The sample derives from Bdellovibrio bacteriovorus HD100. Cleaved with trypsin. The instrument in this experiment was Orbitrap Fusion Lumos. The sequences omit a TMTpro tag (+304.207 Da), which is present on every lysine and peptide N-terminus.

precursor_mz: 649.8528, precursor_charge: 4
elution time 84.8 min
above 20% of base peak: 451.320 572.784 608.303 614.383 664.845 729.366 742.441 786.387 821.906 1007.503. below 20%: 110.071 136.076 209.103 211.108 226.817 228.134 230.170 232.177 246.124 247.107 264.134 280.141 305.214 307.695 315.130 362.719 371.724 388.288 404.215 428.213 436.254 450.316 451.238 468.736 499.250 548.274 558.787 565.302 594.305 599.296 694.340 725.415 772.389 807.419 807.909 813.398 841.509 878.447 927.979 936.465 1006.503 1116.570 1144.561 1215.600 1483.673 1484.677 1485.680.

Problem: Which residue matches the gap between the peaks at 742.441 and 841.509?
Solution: The difference is 99.068, which corresponds to valine (V), residue mass 99.068.

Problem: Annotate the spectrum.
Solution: 110.071 = imm(H), 136.076 = imm(Y), 209.103 = internal AH, 228.134 = internal VQ, 280.141 = internal AHA, 305.214 = whole tag, 307.695 = y_2^2+, 315.130 = internal ENA, 371.724 = y_3^2+, 428.213 = internal AIEN, 436.254 = b_1, 451.320 = y_1, 565.302 = b_2, 572.784 = b_7^2+, 599.296 = b_8-18^2+, 608.303 = b_8^2+, 614.383 = y_2, 664.845 = b_9^2+, 694.340 = b_3, 725.415 = y_3-17, 729.366 = b_10^2+, 742.441 = y_3, 786.387 = b_11^2+, 807.419 = b_4, 813.398 = b_12-17^2+, 821.906 = b_12^2+, 841.509 = y_4, 878.447 = b_13^2+, 927.979 = b_14^2+, 936.465 = b_5, 1007.503 = b_6, 1116.570 = a_7, 1144.561 = b_7, 1215.600 = b_8

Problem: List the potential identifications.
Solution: MEELEAHAIENAIVQYK
Assignment confidence: very strong

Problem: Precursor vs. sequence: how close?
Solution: The expected m/z is 649.8539, making the error -1.6 ppm.